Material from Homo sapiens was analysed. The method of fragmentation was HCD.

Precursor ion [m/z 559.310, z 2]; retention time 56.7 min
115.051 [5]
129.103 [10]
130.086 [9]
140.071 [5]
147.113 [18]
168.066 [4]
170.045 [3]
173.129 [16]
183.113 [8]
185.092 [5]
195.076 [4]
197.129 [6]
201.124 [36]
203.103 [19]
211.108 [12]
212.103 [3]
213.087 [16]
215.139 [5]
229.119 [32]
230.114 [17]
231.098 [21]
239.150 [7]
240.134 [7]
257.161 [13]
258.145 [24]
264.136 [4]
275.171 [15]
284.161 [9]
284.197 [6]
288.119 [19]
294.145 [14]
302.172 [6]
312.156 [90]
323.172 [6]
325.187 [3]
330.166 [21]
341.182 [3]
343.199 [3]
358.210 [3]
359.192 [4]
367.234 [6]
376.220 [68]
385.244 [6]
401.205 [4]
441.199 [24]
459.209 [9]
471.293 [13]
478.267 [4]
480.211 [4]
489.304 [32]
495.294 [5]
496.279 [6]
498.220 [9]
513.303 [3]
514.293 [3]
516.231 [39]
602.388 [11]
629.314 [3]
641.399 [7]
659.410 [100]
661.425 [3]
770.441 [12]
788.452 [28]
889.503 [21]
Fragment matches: [(659.410, "y6"), (312.156, "b3-18"), (376.220, "y3"), (516.231, "b5"), (201.124, "a2"), (489.304, "y4"), (229.119, "b2"), (788.452, "y7"), (258.145, "y2-17"), (441.199, "b4-18"), (330.166, "b3"), (889.503, "y8"), (231.098, "internal TE"), (203.103, "internal TE-28"), (288.119, "internal TEG"), (147.113, "y1"), (230.114, "internal TQ"), (213.087, "internal TE-18"), (275.171, "y2"), (257.161, "y2-18"), (471.293, "y4-18"), (211.108, "b2-18"), (770.441, "y7-18"), (602.388, "y5"), (129.103, "y1-18"), (130.086, "y1-17"), (498.220, "b5-18"), (459.209, "b4"), (641.399, "y6-18"), (302.172, "a3"), (197.129, "internal IT-18"), (385.244, "internal GLLT"), (284.197, "internal GLL"), (215.139, "internal IT"), (359.192, "y3-17"), (401.205, "internal ITEG"), (629.314, "b6"), (212.103, "internal TQ-18"), (358.210, "y3-18"), (325.187, "internal LTQ-18"), (343.199, "internal LTQ")]
Peptide matches:
1) N[Deamidated]ITEGLLTQK (high)
Mods: deamidation on N1 | Formula: C48H84N12O18 | Explained intensity: 85% | Backbone bonds with an ion: 8 of 9 | Neutral mass: 1116.605 Da | Order taken from the database: N1-I2